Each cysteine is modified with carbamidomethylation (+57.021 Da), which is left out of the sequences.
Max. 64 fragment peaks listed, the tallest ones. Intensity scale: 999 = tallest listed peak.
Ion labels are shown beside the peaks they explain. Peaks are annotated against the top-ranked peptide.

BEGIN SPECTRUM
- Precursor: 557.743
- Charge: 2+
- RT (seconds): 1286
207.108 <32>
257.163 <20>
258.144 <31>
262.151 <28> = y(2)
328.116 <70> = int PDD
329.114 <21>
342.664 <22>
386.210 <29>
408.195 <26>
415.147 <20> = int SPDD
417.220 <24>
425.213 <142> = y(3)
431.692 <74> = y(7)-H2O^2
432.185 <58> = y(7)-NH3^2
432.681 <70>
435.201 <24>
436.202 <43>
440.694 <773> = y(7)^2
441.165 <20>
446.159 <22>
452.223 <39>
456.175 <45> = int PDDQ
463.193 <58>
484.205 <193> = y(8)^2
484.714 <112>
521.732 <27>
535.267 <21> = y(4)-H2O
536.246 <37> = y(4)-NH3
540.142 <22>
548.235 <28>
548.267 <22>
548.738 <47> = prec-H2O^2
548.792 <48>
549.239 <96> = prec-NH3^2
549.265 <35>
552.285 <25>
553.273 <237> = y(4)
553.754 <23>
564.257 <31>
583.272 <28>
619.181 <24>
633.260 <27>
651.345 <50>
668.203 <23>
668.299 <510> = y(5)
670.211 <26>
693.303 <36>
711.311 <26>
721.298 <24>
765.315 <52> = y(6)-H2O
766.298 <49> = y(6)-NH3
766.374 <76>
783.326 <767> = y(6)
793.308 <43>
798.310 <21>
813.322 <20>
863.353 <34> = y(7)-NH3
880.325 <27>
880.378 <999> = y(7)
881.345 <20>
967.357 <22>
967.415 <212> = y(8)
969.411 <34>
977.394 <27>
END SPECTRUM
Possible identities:
  FSPDDQYSR (very high)
Formula: C48H67N13O18 | Intensity explained: 76% | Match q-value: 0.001 | Neutral mass: 1113.471 Da | Order taken from the database: S8-R9

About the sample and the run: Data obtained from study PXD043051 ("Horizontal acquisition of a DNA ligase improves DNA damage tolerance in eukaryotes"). In terms of species, the sample is from Adineta vaga. Conditions of this sample: material: whole animal soluble protein extract. The digestion used trypsin. Mass spectrometer used: timsTOF Pro.